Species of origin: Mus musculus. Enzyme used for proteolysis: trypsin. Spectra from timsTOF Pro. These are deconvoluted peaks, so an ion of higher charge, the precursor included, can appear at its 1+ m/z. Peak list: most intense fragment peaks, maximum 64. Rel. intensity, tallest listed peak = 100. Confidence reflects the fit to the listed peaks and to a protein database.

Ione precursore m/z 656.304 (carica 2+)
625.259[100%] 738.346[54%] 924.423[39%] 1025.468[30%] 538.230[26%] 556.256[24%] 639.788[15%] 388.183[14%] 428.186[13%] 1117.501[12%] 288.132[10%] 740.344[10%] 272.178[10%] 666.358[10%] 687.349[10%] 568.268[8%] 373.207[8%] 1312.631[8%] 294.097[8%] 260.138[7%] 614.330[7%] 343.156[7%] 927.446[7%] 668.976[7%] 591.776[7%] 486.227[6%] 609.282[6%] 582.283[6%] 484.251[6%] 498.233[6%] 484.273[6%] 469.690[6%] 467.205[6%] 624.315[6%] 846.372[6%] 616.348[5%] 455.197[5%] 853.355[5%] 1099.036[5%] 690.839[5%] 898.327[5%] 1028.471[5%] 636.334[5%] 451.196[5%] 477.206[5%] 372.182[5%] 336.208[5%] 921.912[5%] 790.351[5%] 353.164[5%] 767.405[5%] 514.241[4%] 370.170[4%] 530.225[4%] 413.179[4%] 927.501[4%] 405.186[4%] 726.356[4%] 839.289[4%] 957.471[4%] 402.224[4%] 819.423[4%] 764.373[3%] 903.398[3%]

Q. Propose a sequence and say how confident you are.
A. TGQTWISSGC(+57.02)SK - 0.99

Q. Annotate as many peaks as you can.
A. y4 (451.196), y5 +S (538.230), y6 +S (625.259), y7 +I (738.346), y8 +W (924.423), y9 +T (1025.468), b4 (388.183), b6 +WI (687.349), y10-H2O²⁺ (568.268), b4-H2O (370.170), b5-H2O (556.256), TW-CO internal (260.138), TW internal (288.132)

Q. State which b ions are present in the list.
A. b4 and b6.

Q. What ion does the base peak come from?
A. The m/z 625.259 peak is y6, meaning the last 6 residues (SSGCSK), charge 1+.

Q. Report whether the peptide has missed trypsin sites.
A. There are none.